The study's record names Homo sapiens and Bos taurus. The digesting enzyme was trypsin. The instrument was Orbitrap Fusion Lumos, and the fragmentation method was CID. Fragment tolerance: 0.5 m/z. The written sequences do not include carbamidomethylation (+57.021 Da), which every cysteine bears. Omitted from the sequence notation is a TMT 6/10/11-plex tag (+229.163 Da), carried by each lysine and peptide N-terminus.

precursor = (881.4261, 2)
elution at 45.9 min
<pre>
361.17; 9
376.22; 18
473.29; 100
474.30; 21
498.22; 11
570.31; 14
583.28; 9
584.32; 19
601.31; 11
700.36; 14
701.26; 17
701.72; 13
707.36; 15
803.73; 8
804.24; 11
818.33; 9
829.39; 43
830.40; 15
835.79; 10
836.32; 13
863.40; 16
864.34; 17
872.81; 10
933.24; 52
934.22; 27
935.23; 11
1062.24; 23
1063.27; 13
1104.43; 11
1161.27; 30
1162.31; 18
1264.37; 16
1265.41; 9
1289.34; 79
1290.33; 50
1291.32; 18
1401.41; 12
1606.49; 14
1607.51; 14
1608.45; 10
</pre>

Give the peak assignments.
b1 (361.17) | y1 (376.22) | y2 (473.29) | y2 13C (474.30) | b2 (498.22) | y3-18 (583.28) | y3-17 (584.32) | y3 (601.31) | y4 (700.36) | y9^2 (701.26) | b4 (818.33) | y5 (829.39) | y5 13C (830.40) | b5 (933.24) | b5 13C (934.22) | b6 (1062.24) | b6 13C (1063.27) | y7 (1104.43) | b7 (1161.27) | b7 13C (1162.31) | y8 (1264.37) | y8 13C (1265.41) | b8 (1289.34) | b8 13C (1290.33) | y9 (1401.41)

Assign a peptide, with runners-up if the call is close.
MHCCDEVQPK
How sure: very high, 99%
Other contenders: none in contention

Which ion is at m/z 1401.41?
The peak at m/z 1401.41 comes from y9, that is, the last 9 residues (HCCDEVQPK), charge 1+.